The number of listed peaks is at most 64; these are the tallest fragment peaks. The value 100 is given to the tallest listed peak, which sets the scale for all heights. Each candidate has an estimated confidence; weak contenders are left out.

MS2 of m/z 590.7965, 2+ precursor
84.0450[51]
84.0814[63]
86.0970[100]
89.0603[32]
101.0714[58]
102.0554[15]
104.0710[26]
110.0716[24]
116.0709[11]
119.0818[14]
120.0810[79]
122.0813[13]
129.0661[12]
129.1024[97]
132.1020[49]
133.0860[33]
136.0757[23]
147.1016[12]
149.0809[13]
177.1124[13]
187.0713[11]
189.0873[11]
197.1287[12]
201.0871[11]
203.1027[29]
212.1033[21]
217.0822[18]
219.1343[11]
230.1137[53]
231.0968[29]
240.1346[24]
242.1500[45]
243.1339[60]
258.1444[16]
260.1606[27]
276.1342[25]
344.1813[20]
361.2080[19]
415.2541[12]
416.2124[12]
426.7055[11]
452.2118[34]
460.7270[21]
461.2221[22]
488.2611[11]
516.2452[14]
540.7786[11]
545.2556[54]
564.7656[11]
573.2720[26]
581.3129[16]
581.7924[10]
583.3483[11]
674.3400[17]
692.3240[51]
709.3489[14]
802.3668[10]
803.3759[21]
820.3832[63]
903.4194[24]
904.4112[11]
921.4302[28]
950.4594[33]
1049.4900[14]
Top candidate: KESAEFQTQL, 99%
Modified residues: none
Elemental formula: C51H81N13O19
Precursor mass error: +1.1 ppm
Matched intensity: 64%
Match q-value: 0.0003
Species: Homo sapiens
Order taken from the database: K1-E2, S3-A4
Identified fragments: y1 = 132.1020, y2 = 260.1606, y3 = 361.2080, b2 = 258.1444, b4 = 416.2124, b5 = 545.2556, b6 = 692.3240, b7 = 820.3832, b8 = 921.4302, b8²⁺ = 461.2221, b9 = 1049.4900, y2-H2O = 242.1500, y2-NH3 = 243.1339, y3-NH3 = 344.1813, b2-H2O = 240.1346, b7-H2O = 802.3668, b8-H2O = 903.4194, b8-NH3 = 904.4112, b8-H2O²⁺ = 452.2118, b9-H2O²⁺ = 516.2452, p-H2O²⁺ = 581.7924, internal-ES-CO = 189.0873, internal-AE = 201.0871, internal-QT-H2O = 212.1033, internal-ES = 217.0822, internal-QT = 230.1137, internal-FQ = 276.1342, imm. E-H2O = 84.0450, imm. K-NH3 = 84.0814, imm. L/I = 86.0970, imm. Q = 101.0714, imm. E = 102.0554, imm. F = 120.0810

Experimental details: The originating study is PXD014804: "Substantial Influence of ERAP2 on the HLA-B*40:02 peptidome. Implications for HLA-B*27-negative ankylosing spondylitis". Origin (species): Homo sapiens. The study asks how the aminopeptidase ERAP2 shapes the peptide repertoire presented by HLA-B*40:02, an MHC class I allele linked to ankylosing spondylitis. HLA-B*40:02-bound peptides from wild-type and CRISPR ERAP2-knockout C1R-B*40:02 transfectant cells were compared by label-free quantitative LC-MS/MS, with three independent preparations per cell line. Conditions of this sample: strain: HMy2.C1R transfected with HLA-B*40:02; material: B lymphoblastoid cells; extract: HLA class I-bound peptides (W6/32 immunoaffinity, acid elution). These are peptides measured without any protease digest. MS instrument: Q Exactive | fragmentation: HCD.